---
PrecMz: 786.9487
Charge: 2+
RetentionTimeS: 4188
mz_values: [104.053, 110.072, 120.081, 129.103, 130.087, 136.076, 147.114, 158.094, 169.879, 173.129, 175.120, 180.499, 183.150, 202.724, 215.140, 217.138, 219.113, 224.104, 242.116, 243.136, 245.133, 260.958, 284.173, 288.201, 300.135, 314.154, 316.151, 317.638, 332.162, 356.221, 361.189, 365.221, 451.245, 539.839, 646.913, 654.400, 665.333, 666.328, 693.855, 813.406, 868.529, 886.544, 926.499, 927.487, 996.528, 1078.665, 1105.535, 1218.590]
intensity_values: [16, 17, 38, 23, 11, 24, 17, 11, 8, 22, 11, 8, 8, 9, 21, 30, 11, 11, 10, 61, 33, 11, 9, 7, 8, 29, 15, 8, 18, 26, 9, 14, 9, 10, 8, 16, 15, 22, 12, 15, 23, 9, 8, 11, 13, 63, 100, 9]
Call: MLSYPITIGSLLHK [99%]
Modified residues: none
Elemental formula: C73H121N17O19S
Theoretical neutral mass: 1571.8745 Da
Intensity explained: 38%
Cleavages seen: 7 of 13
Precursor neutral mass: 1571.883 Da
Ions assigned: [(104.053, "M immonium"), (110.072, "H immonium"), (129.103, "y1-H2O"), (130.087, "y1-NH3"), (136.076, "Y immonium"), (147.114, "y1"), (217.138, "a2"), (245.133, "b2"), (284.173, "y2"), (314.154, "b3-H2O"), (332.162, "b3"), (539.839, "y10++"), (654.400, "y6"), (868.529, "y8"), (1078.665, "y10")]

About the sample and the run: The sample was prepared from Saccharomyces cerevisiae. The proteins underwent trypsin digestion. Precursor fragmentation: HCD.